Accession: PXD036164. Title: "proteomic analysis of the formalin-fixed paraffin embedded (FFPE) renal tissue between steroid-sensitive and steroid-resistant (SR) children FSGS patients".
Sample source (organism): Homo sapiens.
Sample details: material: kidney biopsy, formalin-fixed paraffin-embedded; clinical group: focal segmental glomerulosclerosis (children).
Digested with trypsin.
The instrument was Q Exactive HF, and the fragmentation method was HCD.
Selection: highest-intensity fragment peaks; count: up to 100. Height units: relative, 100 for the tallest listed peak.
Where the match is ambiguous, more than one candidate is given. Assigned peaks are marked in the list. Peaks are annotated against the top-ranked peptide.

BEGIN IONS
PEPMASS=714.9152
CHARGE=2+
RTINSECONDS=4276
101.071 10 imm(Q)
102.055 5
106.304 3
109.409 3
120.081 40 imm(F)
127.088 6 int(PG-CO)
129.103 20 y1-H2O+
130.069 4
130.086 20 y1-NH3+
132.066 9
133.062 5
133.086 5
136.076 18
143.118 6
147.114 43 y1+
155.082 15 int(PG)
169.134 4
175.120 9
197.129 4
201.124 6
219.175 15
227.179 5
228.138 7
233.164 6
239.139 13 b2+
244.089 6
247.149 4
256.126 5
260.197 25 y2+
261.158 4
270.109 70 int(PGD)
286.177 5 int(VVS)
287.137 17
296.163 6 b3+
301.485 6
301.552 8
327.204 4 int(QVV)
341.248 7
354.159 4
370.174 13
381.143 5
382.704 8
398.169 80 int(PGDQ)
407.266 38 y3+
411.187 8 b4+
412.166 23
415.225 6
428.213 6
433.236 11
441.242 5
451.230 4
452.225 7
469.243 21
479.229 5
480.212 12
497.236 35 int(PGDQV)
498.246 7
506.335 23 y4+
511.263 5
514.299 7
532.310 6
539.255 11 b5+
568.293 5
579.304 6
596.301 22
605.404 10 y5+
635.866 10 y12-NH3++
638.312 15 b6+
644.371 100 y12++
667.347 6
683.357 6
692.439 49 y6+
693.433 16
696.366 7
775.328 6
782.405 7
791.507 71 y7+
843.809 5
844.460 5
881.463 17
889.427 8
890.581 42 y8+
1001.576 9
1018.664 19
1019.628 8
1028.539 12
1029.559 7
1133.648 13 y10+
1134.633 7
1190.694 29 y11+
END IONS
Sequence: [+27.9949]-IPGDQVVSVVFIK (0.90)
Modifications: formylation on the N-terminus
Calculated monoisotopic mass: 1427.8024 Da
Mass error: +9.4 ppm
Share of listed intensity explained: 62%
Backbone bonds with an ion: 12 of 12
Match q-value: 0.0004
Measured neutral mass: 1427.816 Da